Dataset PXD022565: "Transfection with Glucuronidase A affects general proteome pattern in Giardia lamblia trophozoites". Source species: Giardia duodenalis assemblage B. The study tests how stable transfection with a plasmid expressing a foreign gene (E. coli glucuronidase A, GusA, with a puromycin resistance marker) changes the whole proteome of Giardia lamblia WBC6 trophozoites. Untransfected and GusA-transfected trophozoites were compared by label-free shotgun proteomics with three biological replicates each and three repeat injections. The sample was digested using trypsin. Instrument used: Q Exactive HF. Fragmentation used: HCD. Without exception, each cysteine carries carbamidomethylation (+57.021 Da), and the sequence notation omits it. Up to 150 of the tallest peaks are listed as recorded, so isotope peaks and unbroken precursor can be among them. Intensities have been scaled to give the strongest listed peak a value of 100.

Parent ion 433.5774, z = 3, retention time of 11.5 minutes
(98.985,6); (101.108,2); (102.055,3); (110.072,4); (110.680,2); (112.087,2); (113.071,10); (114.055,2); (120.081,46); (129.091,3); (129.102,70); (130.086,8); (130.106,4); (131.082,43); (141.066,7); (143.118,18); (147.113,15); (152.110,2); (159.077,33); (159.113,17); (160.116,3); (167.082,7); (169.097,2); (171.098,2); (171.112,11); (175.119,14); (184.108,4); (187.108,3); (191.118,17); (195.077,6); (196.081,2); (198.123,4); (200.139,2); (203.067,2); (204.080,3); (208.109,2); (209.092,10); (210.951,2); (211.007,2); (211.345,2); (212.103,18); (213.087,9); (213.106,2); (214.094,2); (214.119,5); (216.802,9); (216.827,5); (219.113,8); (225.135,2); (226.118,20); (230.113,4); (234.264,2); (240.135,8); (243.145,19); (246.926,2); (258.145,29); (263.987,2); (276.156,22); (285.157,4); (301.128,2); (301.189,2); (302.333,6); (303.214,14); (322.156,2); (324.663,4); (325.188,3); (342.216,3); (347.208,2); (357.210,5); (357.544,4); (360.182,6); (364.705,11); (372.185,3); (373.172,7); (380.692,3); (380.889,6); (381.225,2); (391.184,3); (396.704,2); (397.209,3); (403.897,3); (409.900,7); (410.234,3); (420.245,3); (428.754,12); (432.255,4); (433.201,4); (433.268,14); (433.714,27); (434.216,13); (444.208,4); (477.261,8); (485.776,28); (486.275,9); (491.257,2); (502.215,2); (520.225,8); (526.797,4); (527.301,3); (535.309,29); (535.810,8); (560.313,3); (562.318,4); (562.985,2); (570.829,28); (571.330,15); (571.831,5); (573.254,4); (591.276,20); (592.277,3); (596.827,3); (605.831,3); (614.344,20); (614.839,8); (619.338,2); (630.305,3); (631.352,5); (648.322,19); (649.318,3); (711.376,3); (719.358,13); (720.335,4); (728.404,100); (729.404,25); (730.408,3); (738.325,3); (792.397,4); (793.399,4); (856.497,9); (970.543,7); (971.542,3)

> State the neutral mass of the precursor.
With 1.00728 as the proton mass, (m/z − 1.00728) × 3 = 1297.710 Da.

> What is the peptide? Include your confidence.
1) ASAVNKPAQEKR: firm, 99%

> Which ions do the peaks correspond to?
y1 at 175.119, y2 at 303.214, y2++ at 152.110, y4 at 560.313, y5 at 631.352, y6 at 728.404, y6++ at 364.705, y7 at 856.497, y7++ at 428.754, y8 at 970.543, y8++ at 485.776, y9++ at 535.309, y9+++ at 357.210, y10++ at 570.829, y10+++ at 380.889, y11++ at 614.344, y11+++ at 409.900, b2 at 159.077, b3 at 230.113, y6-NH3 at 711.376, y7-NH3++ at 420.245, y8-NH3++ at 477.261, y9-NH3++ at 526.797, y10-NH3++ at 562.318, y11-NH3++ at 605.831, b2-H2O at 141.066, b3-H2O at 212.103, a2 at 131.082, internal AV-CO at 143.118, internal PA at 169.097, internal AV at 171.112, internal VN at 214.119, internal EK-H2O at 240.135, internal NK at 243.145, internal EK at 258.145, internal AVN at 285.157, internal VNK at 342.216, internal SAVN at 372.185, immonium K at 101.108, immonium E at 102.055, immonium R-NH3 at 112.087, b3-H2O M+1 at 213.106, y9+++ M+1 at 357.544, y10+++ M+1 at 381.225, y11+++ M+1 at 410.234, y8++ M+1 at 486.275, y9-NH3++ M+1 at 527.301, y9++ M+1 at 535.810, y10++ M+1 at 571.330, y10++ M+2 at 571.831, y6 M+1 at 729.404, y6 M+2 at 730.408, y8 M+1 at 971.542
Apparently also in the isolation window: FAKEDEK, 2+, precursor 433.72. Ions: y1 at 147.113, b2 at 219.113, y2 at 276.156, b3 at 347.208, y3 at 391.184, y4 at 520.225, b5 at 591.276, y5 at 648.322, y6 at 719.358